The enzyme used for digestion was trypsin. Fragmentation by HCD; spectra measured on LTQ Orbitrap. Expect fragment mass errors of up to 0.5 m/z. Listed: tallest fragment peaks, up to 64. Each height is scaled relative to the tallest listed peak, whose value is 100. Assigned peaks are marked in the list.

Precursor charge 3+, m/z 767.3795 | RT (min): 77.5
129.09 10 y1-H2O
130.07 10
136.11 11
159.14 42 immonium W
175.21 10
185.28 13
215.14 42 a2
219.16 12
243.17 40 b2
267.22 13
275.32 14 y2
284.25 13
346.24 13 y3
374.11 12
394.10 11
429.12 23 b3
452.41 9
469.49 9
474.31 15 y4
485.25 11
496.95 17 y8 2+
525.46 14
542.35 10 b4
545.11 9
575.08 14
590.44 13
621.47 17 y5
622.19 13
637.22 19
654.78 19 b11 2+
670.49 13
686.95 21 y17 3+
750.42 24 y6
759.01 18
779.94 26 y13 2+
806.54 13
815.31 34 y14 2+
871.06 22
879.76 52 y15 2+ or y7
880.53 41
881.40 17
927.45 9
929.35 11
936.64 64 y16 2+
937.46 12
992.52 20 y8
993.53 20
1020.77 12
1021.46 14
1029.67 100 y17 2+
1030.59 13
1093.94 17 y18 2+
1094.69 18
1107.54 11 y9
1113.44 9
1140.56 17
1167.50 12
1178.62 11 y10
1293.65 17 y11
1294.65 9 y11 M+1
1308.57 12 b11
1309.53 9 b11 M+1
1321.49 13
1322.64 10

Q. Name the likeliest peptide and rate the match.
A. IEWLEAHQDADLEEFQAKK, near certain

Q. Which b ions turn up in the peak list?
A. b2, b3, b4 and b11.

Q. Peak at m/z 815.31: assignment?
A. The signal at m/z 815.31 corresponds to y14 2+, namely the last 14 residues (AHQDADLEEFQAKK), charge 2+.

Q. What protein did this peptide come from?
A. Endoplasmic reticulum chaperone BIP (hspa5, Q7SZD3), residues 600 to 618.